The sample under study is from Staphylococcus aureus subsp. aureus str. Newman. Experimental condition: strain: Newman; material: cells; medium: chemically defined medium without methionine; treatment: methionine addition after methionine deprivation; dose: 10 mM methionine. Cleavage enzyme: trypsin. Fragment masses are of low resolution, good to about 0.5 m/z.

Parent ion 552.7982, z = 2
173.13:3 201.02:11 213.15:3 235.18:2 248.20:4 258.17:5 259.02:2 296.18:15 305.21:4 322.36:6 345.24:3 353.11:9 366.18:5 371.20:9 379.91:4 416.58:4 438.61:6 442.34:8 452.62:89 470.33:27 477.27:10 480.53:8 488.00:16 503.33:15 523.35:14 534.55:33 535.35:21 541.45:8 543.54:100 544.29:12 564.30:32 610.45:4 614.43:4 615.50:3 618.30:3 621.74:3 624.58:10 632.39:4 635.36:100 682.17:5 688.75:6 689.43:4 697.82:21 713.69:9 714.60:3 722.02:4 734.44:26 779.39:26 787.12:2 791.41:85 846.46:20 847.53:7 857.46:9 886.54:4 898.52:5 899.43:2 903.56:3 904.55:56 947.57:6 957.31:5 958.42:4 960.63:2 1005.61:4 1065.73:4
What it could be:
#1 VTIGVASNDTK [0.99]
Modifications: none
Formula: C46H81N13O18
Intensity explained: 69%
Backbone bonds with an ion: 8 of 10
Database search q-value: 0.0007
Observed mass: 1103.582 Da
Residues the ladder does not order: N8-D9, T10-K11
Annotation: 173.13 is a2, 201.02 is b2, 248.20 is y2, 296.18 is b3-18, 345.24 is y3-18, 353.11 is b4-18, 371.20 is b4, 442.34 is a5, 452.62 is y9^2, 470.33 is b5, 477.27 is y4, 503.33 is y10^2, 523.35 is b6-18, 541.45 is b6, 543.54 is p-18^2, 564.30 is y5, 610.45 is b7-18, 618.30 is y6-17, 635.36 is y6, 734.44 is y7, 791.41 is y8, 857.46 is b9, 886.54 is y9-18, 904.55 is y9, 1005.61 is y10